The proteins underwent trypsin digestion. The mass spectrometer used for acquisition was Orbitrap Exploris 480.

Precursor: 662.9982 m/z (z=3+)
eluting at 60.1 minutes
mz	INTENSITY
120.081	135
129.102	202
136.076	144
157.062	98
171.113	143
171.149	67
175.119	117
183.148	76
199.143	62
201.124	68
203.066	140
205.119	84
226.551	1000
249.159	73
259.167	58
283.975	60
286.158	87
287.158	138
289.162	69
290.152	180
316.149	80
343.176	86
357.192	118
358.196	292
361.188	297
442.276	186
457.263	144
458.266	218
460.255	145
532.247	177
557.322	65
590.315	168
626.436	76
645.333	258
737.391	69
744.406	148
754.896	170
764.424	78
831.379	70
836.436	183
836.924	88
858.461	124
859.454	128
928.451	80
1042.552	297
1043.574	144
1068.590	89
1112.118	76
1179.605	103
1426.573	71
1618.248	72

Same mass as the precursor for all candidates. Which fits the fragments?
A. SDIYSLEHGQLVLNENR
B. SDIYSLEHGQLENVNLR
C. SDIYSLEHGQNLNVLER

The answer is A.

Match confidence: 99%
Annotated peaks: 136.08 is immonium Y; 175.12 is y1; 203.07 is b2; 289.16 is y2; 316.15 is b3; 532.25 is y4; 590.32 is y10++; 645.33 is y5; 744.41 is y6; 754.90 is y13++; 836.44 is y14++; 1042.55 is y9; 1179.61 is y10